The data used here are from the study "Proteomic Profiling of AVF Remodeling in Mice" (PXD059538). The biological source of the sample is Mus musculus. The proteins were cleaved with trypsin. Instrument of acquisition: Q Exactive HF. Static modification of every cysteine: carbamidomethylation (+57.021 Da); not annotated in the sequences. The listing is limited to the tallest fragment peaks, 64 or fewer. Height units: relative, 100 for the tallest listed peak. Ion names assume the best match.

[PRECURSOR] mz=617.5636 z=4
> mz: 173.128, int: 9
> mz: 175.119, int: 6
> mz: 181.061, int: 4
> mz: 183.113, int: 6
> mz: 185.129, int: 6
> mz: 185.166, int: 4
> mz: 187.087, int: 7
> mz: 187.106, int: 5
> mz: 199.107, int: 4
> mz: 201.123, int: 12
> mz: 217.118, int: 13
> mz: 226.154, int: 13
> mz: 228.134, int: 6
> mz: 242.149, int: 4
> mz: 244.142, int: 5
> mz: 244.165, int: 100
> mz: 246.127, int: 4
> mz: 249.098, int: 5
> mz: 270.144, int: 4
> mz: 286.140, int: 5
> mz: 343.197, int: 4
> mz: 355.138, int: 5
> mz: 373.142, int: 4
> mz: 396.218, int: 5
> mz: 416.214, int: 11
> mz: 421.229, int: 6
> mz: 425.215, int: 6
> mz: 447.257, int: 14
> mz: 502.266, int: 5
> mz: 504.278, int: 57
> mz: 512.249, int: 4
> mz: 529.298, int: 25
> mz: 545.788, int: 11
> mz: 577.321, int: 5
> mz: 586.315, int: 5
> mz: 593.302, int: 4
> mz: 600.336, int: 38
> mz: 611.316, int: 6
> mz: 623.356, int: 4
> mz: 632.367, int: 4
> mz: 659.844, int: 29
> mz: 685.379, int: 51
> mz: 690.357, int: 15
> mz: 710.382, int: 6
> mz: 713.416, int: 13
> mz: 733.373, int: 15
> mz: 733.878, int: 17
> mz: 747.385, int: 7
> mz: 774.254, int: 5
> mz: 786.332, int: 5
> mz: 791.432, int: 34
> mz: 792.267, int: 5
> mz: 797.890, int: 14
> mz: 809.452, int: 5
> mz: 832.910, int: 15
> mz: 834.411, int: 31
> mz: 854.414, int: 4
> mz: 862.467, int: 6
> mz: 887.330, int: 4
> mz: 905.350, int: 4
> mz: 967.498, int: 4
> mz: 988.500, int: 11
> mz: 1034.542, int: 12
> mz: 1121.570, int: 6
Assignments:
244.165 → y2
416.214 → y4
529.298 → y5
600.336 → y6
713.416 → y7
425.215 → b4
512.249 → b5
611.316 → b6
710.382 → b7
809.452 → b8
502.266 → b10^2
545.788 → b11^2
659.844 → b13^2
733.373 → b14^2
797.890 → b15^2
226.154 → y2-H2O
270.144 → b3-H2O
593.302 → b6-H2O
791.432 → b8-H2O
586.315 → b12-H2O^2
185.129 → internal-LA
187.106 → internal-SV
242.149 → internal-ALG
286.140 → internal-LGD
733.878 → b14^2 iso1
Candidates, best first:
1. TSVHSVVVGHSVEFECLALGDPK (confidence 99%)
Molecular formula: C108H171N29O35S
Bond coverage: 15 of 22
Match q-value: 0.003
From protein: Basement membrane-specific heparan sulfate proteoglycan core protein (Hspg2, Q05793)
Residues: 2816-2838
Taxon: Mus musculus
Observed mass: 2466.225 Da
Order not shown by the fragments: T1-H4, G9-H10, V12-E13, G20-D21, P22-K23